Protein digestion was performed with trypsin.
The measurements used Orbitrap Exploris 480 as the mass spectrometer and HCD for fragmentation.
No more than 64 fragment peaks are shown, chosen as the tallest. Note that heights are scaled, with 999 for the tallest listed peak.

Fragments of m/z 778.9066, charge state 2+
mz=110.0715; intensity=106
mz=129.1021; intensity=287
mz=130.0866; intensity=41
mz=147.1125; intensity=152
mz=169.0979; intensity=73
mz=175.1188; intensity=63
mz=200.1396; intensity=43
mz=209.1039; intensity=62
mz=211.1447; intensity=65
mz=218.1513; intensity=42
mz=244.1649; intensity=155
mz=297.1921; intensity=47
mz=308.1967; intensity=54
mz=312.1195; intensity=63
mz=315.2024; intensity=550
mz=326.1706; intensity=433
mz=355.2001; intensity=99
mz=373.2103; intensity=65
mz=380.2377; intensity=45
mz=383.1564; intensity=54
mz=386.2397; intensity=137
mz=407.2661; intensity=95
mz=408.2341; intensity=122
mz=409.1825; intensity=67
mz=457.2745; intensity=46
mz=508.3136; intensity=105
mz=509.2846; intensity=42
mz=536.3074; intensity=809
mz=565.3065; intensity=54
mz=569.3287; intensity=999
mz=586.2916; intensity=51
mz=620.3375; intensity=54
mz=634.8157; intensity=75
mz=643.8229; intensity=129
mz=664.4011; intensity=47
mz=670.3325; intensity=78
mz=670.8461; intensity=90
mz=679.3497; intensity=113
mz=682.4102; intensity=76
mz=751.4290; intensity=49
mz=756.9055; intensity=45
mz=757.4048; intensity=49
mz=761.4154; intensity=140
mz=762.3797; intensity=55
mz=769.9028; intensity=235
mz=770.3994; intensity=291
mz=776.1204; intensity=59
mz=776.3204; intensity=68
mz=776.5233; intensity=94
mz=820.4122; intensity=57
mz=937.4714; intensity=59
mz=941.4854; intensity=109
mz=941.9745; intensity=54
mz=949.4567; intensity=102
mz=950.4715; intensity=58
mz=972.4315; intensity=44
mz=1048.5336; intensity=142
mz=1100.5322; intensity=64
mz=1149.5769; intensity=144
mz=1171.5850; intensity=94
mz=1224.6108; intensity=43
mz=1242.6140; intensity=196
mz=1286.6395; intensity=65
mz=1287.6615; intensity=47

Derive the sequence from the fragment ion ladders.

With a charge of 2+, the precursor at m/z 778.9066 amounts to 1555.799 Da as a neutral molecule.

Series: y; read from: C-terminus; start: water plus a proton (19.018):
y1 147.1125: +128.0947 = K
y2 218.1513: +71.0388 = A
y3 315.2024: +97.0511 = P
y4 386.2397: +71.0373 = A
y5 457.2745: +71.0348 = A
y6 620.3375: +163.0630 = Y
y8 820.4122: +200.0747 = a gap consistent with A + E, or C + P
y9 949.4567: +129.0445 = E
y10 1048.5336: +99.0769 = V
y11 1149.5769: +101.0433 = T
y12 1286.6395: +137.0626 = H
Intact peptide (MH+) less the final y ion: 270.17 = an open gap

b series, N-terminal end first, starting from the mass of a proton (1.007):
b2 200.1396: +199.1323 = a gap consistent with A + K
b4 408.2341: +208.0945 = a gap consistent with A + H
b5 509.2846: +101.0505 = T
b(n) 937.4714: +428.1868 = an open gap
b(n) 1100.5322: +163.0608 = Y
b(n) 1171.5850: +71.0528 = A
b(n) 1242.6140: +71.0290 = A
Gap from the last b ion to MH+ - H2O: 296.18 = an open gap

Between the cleavages of b 200.1396 and y 1286.6395, by the precursor mass: 71.03 = A

These singly charged ions give only part of the sequence: (199.1323 Da)AHTVE(200.0747 Da)YAAPAK.

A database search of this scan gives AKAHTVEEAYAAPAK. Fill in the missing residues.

199.1323 = AK (calculated 199.132)
200.0747 = EA (calculated 200.080)
Peptide mass: 1555.799 Da (calculated).

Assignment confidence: 0.99
Peak identities:
147.1125 y1
218.1513 y2
315.2024 y3
386.2397 y4
457.2745 y5
620.3375 y6
820.4122 y8
949.4567 y9
1048.5336 y10
1149.5769 y11
1286.6395 y12
643.8229 y12^2
679.3497 y13^2
200.1396 b2
408.2341 b4
509.2846 b5
937.4714 b9
1100.5322 b10
1171.5850 b11
586.2916 b11^2
1242.6140 b12
670.3325 b13^2
129.1021 y1-18
130.0866 y1-17
297.1921 y3-18
634.8157 y12-18^2
1224.6108 b12-18
380.2377 a4
769.9028 p-18^2
770.3994 p-17^2
169.0979 internal AP
209.1039 internal AH
110.0715 imm H